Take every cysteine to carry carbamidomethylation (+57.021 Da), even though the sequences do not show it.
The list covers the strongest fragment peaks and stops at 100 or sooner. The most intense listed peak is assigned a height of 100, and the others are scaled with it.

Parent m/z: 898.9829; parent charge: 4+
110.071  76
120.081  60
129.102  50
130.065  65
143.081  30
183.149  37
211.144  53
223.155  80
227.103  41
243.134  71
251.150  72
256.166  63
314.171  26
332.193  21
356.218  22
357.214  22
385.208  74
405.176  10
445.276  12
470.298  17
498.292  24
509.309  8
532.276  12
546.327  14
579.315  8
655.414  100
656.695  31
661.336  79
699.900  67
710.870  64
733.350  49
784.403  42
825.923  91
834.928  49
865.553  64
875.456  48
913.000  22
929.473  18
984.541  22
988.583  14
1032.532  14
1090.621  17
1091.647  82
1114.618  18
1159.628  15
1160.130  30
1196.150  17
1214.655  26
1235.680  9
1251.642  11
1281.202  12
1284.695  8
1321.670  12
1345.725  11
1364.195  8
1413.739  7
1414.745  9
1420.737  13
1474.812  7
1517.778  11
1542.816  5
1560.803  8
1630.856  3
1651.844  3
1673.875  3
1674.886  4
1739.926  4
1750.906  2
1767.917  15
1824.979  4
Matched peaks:
  332.193 y3
  445.276 y4
  251.150 b2
  1321.670 b11
  661.336 b11^2
  1420.737 b12
  710.870 b12^2
  784.403 b13^2
  834.928 b14^2
  1767.917 b15
  129.102 y1-H2O
  1413.739 y26-NH3^2
  1032.532 b8-H2O
  825.923 b14-H2O^2
  875.456 b15-H2O^2
  223.155 a2
  1739.926 a15
  314.171 internal VDV
  110.071 imm(H)
  120.081 imm(F)
Candidate sequences:
  HIQTLRDWGVDVFTVPGKGYSLPEPIQLLNAK selected as M+1, probability 60%
  HIQTLRDWGVDVFTVPGKGYSLPEPIQ[Deamidated]LLNAK, probability 25%
The 1 Da shift has two readings: isotope or deamidation.
From protein: Bifunctional ligase/repressor BirA (birA, P06709)
Location: 39-70
Measured neutral mass: 3591.902 Da (M+1 peak)

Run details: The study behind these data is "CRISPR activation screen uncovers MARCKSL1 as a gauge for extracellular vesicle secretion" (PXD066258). Source organism: Homo sapiens. The protease here was trypsin. Fragmentation was done with HCD.